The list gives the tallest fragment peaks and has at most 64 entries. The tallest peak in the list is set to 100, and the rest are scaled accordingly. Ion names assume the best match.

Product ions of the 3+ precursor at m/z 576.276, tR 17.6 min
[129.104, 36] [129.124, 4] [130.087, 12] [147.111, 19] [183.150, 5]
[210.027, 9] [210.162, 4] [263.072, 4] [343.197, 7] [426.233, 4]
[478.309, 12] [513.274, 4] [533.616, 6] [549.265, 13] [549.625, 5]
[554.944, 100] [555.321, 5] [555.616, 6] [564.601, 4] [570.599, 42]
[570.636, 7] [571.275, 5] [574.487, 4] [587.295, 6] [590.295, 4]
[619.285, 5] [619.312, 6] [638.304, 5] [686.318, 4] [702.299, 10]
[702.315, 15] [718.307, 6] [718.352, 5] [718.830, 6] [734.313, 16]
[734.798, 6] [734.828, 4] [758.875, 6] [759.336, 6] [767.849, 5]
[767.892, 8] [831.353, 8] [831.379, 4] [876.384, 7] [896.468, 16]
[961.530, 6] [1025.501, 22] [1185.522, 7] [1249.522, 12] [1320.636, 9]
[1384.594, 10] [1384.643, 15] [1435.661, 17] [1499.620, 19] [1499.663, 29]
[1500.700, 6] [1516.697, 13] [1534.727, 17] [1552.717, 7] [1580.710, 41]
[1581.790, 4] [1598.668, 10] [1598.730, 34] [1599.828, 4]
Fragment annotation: 129.104: y1-H2O; 130.087: y1-NH3; 147.111: y1; 210.162: b2-H2O; 263.072: internal-DM[+15.9949]; 343.197: b3; 426.233: b4-CH4SO; 478.309: y4; 554.944: parent-CH4SO+++; 570.599: parent-NH3+++; 587.295: b5; 702.315: b6; 734.313: b12++; 831.353: b7; 896.468: y7; 1025.501: y8; 1185.522: b10-CH4SO; 1249.522: b10; 1320.636: y11-CH4SO; 1384.643: y11; 1435.661: y12-CH4SO; 1499.663: y12; 1534.727: y13-CH4SO; 1552.717: a13; 1580.710: b13; 1598.730: y13
Putative IDs:
* KVDM[+15.9949]PDEM[+15.9949]RDFALK [0.99]
Modifications: oxidation on M4 and oxidation on M8 | Cleavages seen: 9 of 13 | Source protein: Dynein light chain (T265_10622, A0A074ZCK8) | Residues: 94-107 | Protein's organism: Opisthorchis viverrini

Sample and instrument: The material is from Opisthorchis viverrini. Conditions of this sample: material: extracellular vesicles pelleting at 15,000 g (microvesicles); extract: EV cargo (luminal) proteins. Protease: trypsin. What were the spectra measured on? TripleTOF 6600.